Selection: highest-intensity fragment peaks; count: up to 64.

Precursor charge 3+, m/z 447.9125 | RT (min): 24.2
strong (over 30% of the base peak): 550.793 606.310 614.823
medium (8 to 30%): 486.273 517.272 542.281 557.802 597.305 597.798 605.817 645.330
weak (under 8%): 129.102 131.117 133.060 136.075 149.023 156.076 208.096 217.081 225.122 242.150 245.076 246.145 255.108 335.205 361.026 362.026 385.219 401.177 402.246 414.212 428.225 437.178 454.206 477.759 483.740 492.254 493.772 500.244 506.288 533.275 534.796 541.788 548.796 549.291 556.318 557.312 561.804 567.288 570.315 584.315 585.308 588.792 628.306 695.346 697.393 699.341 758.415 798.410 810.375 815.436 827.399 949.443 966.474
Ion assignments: 133.060: y1 | 246.145: y2 | 402.246: y3 | 517.272: y4 | 645.330: y5 | 758.415: y6 | 815.436: y7 | 486.273: y8^2 | 550.793: y9^2 | 614.823: y10^2 | 242.150: b2 | 584.315: b5 | 697.393: b6 | 548.796: b9^2 | 385.219: y3-17 | 500.244: y4-17 | 628.306: y5-17 | 798.410: y7-17 | 477.759: y8-17^2 | 541.788: y9-18^2 | 542.281: y9-17^2 | 605.817: y10-18^2 | 606.310: y10-17^2 | 225.122: b2-17 | 567.288: b5-17 | 556.318: a5 | 414.212: int(QER)
Proposed sequence: IQERGLQDRLN (almost certain, 99%)
PTMs: none; Calculated mass: 1340.7161 Da; Precursor mass error: -0.3 ppm; Matched intensity: 70%; Bonds covered: 10 of 10; Source protein: Glycerophosphocholine cholinephosphodiesterase ENPP6 (ENPP6, Q6UWR7); Location: 224-234; Peptide ends: one end was not made by the enzyme

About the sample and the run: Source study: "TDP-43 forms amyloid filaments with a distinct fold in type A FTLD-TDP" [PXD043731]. Sample origin: Homo sapiens. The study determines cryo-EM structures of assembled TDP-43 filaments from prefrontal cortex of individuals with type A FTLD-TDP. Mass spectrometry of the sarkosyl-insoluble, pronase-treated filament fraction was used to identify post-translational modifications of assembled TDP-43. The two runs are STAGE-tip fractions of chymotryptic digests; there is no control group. Peptides were produced with chymotrypsin as the protease. Run on Orbitrap Eclipse, fragmented with HCD.